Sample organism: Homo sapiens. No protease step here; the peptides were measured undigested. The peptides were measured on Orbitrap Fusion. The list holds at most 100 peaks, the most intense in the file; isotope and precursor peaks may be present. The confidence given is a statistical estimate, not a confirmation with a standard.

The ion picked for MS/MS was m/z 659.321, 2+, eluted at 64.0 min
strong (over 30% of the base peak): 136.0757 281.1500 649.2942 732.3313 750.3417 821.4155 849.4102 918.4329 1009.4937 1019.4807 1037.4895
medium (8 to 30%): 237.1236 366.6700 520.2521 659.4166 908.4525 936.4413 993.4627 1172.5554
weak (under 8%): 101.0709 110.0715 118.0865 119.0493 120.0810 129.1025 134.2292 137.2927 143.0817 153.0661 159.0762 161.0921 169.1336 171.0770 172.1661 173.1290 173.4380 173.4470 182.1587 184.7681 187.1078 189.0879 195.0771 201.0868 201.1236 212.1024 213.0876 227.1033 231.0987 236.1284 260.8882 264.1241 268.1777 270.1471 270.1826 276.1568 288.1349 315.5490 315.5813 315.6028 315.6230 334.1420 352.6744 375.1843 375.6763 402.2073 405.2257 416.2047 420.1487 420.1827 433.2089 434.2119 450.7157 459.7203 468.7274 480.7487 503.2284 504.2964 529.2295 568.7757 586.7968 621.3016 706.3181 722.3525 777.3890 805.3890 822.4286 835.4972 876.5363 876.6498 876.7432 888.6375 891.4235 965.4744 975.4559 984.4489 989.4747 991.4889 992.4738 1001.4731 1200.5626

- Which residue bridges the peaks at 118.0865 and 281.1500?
  A difference of 163.0635 is observed; it matches tyrosine (Y), residue mass 163.0633.

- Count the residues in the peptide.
  11 residues long.

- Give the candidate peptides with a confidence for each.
  1) RTFDETVSTYV (0.99)

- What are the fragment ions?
  y1 118.09
imm F 120.08
imm Y 136.08
int(ST-CO) 161.09
int(ST-H2O) 171.08
int(TV-CO) 173.13
int(VS) 187.11
int(ST) 189.09
int(TV) 201.12
int(ET-H2O) 213.09
int(ET) 231.10
y2 281.15
b6-H2O^2 366.67
b6^2 375.68
b3 405.23
b7-H2O^2 416.20
b8-H2O^2 459.72
b8^2 468.73
b4-NH3 503.23
b4 520.25
a5 621.30
b5 649.29
a6 722.35
b6-H2O 732.33
b6 750.34
a7 821.42
b7 849.41
a8 908.45
b8-H2O 918.43
b8 936.44
a9 1009.49
b9-H2O 1019.48
b9 1037.49
a10 1172.56
b10 1200.56

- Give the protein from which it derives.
  Targeting protein for Xklp2 (TPX2, Q9ULW0), residues 315 to 325.